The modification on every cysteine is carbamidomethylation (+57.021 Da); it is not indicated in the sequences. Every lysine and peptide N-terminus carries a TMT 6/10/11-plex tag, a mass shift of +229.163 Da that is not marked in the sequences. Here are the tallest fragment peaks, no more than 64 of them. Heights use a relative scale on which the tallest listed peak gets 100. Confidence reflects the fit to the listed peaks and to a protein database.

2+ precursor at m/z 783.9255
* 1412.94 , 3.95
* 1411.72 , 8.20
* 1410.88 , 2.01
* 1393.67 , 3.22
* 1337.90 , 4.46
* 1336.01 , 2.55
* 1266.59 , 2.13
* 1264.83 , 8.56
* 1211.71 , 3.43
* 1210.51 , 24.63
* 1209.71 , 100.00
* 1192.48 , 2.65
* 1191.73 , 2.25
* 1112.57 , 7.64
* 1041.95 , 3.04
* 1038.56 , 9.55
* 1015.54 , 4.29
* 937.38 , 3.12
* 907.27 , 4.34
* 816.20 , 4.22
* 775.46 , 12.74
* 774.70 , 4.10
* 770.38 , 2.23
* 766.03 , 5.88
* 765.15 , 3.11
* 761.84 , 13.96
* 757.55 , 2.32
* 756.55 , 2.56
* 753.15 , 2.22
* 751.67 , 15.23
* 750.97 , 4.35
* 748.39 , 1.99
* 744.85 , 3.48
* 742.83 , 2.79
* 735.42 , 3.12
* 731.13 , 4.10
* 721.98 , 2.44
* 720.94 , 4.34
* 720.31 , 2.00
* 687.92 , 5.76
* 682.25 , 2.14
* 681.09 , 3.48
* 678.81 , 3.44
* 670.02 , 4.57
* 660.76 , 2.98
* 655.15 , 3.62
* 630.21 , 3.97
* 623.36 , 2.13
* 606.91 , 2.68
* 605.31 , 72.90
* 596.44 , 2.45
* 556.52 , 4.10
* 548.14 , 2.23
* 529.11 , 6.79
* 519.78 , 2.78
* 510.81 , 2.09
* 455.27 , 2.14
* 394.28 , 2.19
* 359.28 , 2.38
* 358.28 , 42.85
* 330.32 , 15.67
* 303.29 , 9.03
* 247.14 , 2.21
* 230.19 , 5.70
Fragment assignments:
m/z 1209.71: y13+
m/z 605.31: y13++ or b4-H2O+
m/z 358.28: b1+
m/z 1210.51: y13+ M+1
m/z 330.32: a1+
m/z 751.67: b6+
m/z 1038.56: b9+
m/z 303.29: y3+
m/z 1264.83: b11+
m/z 1112.57: y12+
m/z 529.11: y5+
m/z 1015.54: y11+
m/z 630.21: y6+
m/z 937.38: b8+
m/z 359.28: b1+ M+1
m/z 1191.73: y13-H2O+
m/z 455.27: b2+
m/z 623.36: b4+
Top candidate: QPPAGASVTPEAGR - firm
Modifications: only the fixed ones; Chemical formula: C64[13C]4H112N19[15N]O22; Explained intensity: 66%; Backbone bonds with an ion: 8 of 13; Protein: Cleavage and polyadenylation specificity factor 73 (PAPYR_7461, A0ABQ8UFM2); Organism: Paratrimastix pyriformis; Precursor neutral mass: 1565.836 Da

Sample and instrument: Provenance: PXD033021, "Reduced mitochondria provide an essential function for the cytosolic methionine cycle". Organism(s): Paratrimastix pyriformis. Experimental condition: material: cells; tmt channels: differential centrifugation subcellular fractions (LOPIT). The peptides result from digestion with trypsin. Measured on Orbitrap Fusion (CID). Fragment tolerance: 0.5 m/z.